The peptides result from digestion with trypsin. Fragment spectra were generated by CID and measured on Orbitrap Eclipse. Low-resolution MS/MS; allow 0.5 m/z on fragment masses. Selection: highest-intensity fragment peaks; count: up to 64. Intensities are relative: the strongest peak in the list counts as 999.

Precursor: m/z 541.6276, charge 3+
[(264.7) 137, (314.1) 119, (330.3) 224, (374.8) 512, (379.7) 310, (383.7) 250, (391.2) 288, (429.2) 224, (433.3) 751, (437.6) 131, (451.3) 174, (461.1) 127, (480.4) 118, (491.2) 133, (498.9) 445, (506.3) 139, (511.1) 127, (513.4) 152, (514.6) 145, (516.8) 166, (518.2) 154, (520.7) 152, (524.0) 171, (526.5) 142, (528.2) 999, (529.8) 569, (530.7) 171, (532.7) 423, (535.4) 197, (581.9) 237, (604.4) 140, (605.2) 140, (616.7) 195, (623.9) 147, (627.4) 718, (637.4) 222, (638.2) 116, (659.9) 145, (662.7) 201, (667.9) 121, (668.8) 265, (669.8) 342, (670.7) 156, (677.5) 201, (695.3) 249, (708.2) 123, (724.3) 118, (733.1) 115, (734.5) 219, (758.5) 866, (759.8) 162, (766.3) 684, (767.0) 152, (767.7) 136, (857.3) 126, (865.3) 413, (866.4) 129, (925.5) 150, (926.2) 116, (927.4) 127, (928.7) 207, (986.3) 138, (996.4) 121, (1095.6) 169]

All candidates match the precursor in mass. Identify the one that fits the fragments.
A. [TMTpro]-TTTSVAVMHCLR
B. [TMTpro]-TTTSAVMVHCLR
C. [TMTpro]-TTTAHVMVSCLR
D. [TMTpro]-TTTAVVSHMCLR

B
Matched b and y ion counts: 12 for A, 17 for B, 5 for C and 4 for D.

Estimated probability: 0.99
Labelled peaks:
391.2: y3
528.2: y4
264.7: y4++
627.4: y5
758.5: y6
379.7: y6++
857.3: y7
429.2: y7++
695.3: b4
766.3: b5
865.3: b6
433.3: b6++
996.4: b7
498.9: b7++
1095.6: b8
616.7: b9++
866.4: b6 isotope